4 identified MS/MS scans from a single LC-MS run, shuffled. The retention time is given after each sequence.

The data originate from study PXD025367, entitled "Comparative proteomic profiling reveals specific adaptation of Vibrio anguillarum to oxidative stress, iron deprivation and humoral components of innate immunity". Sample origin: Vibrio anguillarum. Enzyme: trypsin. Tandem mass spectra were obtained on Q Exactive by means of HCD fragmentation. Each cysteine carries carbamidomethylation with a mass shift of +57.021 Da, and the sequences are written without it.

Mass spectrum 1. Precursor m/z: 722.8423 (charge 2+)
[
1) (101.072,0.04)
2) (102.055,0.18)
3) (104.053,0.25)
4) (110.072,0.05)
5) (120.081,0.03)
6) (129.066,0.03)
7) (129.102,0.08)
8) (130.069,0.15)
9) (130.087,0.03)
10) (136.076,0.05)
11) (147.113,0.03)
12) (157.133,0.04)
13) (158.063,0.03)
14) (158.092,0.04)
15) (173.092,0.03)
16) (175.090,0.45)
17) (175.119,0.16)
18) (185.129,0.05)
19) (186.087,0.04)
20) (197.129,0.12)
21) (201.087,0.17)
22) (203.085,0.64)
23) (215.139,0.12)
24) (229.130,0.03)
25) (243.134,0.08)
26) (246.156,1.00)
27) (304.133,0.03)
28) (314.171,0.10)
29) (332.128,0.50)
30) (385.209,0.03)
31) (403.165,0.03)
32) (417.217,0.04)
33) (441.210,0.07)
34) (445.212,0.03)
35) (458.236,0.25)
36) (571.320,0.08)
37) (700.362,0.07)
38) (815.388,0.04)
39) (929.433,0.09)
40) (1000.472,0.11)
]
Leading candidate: MAEIANDEIPDAR (confidence 99%)
Fragment matches: [(102.06, "imm E"), (104.05, "imm M"), (157.13, "internal IA-CO"), (158.09, "y1-NH3"), (173.09, "internal AE-CO"), (175.09, "a2"), (175.12, "y1"), (185.13, "internal IA"), (186.09, "internal AN"), (201.09, "internal AE"), (203.09, "b2"), (215.14, "internal EI-CO"), (229.13, "y2-NH3"), (243.13, "internal EI"), (246.16, "y2"), (304.13, "a3"), (314.17, "internal AEI"), (332.13, "b3"), (385.21, "internal AEIA"), (417.22, "a4"), (441.21, "y4-NH3"), (445.21, "b4"), (458.24, "y4"), (571.32, "y5"), (700.36, "y6"), (815.39, "y7"), (929.43, "y8"), (1000.47, "y9")]
RT (min): 19.3

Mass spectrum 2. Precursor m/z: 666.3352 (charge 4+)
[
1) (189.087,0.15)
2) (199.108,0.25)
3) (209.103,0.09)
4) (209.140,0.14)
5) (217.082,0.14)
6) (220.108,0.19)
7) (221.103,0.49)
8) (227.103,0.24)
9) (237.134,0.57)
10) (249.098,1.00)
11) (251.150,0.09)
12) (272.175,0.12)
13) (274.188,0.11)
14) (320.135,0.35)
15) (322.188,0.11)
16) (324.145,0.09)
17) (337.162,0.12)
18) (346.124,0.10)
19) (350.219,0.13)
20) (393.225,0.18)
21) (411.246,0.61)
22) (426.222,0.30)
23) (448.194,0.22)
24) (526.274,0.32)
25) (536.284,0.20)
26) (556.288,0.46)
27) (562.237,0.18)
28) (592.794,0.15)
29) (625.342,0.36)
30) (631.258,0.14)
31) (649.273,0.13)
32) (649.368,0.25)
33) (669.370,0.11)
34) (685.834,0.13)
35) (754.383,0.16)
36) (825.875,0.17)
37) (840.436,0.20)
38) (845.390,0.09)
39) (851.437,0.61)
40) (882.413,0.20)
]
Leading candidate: [-17.0265]-QHAQNSLTIAHWLAEQPEVDHVR (confidence 99%)
Fragment matches: [(199.11, "internal PE-CO"), (209.10, "internal HA"), (209.14, "internal HV-CO"), (221.10, "a2"), (227.10, "internal PE"), (237.13, "internal HV"), (249.10, "b2"), (274.19, "y2"), (320.14, "b3"), (322.19, "internal IAH"), (324.15, "internal HW"), (337.16, "internal HAQ"), (411.25, "y3"), (426.22, "y7²⁺"), (448.19, "b4"), (526.27, "y4"), (562.24, "b5"), (592.79, "b11²⁺"), (625.34, "y5"), (631.26, "b6-H2O"), (649.27, "b6"), (685.83, "b12²⁺"), (754.38, "y6"), (845.39, "b8-H2O"), (851.44, "y7")]
RT (min): 30.2

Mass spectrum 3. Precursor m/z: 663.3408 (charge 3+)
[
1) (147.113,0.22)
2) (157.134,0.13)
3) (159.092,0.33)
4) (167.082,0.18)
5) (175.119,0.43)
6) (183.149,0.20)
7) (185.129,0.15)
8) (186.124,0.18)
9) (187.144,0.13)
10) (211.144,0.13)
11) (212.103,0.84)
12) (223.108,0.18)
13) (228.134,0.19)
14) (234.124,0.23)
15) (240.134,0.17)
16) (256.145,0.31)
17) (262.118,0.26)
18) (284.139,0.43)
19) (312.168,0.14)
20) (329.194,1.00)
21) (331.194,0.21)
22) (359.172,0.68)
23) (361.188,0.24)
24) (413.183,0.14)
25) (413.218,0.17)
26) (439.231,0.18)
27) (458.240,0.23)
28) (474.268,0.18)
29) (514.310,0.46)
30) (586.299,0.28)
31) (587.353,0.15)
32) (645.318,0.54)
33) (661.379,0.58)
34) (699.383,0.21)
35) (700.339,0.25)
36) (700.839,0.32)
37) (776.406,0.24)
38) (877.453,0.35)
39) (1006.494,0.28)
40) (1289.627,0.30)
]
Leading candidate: IPNFVQPWETDFGKPGR (confidence 99%)
Fragment matches: [(159.09, "imm W"), (175.12, "y1"), (183.15, "a2"), (186.12, "internal GK"), (211.14, "b2"), (212.10, "internal PN"), (228.13, "internal VQ"), (234.12, "internal NF-CO"), (256.15, "internal PW-CO"), (262.12, "internal NF"), (284.14, "internal PW"), (312.17, "y3-NH3"), (329.19, "y3"), (331.19, "y6²⁺"), (359.17, "internal PNF"), (361.19, "internal NFV"), (413.18, "internal PWE"), (439.23, "y8²⁺"), (458.24, "internal PNFV"), (514.31, "y5"), (586.30, "internal PNFVQ"), (645.32, "y11²⁺"), (661.38, "y6"), (699.38, "b6"), (700.34, "y12-H2O²⁺"), (700.84, "y12-NH3²⁺"), (776.41, "y7"), (877.45, "y8"), (1006.49, "y9"), (1289.63, "y11")]
RT (min): 35.5

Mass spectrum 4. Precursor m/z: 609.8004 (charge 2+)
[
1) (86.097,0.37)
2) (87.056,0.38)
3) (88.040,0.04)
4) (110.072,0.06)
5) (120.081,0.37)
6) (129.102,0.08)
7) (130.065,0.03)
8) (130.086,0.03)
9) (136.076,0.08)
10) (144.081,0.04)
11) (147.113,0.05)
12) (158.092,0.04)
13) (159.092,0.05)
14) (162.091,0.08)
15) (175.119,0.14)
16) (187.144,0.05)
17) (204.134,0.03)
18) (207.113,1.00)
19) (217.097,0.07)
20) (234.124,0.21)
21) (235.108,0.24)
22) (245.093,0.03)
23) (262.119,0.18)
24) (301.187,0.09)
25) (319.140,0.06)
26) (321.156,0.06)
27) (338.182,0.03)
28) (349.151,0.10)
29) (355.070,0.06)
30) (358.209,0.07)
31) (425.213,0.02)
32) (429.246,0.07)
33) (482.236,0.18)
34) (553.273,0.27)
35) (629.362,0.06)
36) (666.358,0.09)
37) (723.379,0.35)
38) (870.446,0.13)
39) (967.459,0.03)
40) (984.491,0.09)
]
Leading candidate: SFNFGLAGSYR (confidence 99%)
Fragment matches: [(86.10, "imm L/I"), (87.06, "imm N"), (120.08, "imm F"), (136.08, "imm Y"), (158.09, "y1-NH3"), (175.12, "y1"), (207.11, "a2"), (217.10, "b2-H2O"), (234.12, "internal FN-CO"), (235.11, "b2"), (262.12, "internal FN"), (319.14, "internal NFG"), (321.16, "a3"), (338.18, "y2"), (349.15, "b3"), (425.21, "y3"), (482.24, "y4"), (553.27, "y5"), (666.36, "y6"), (723.38, "y7"), (870.45, "y8"), (967.46, "y9-NH3"), (984.49, "y9")]
Likely co-fragmented peptide: WAMHTAIGDTISIAGPGK (3+), giving y1 147.11, y2 204.13, y3 301.19, y4 358.21, y5 429.25, y7 629.36
RT (min): 28.9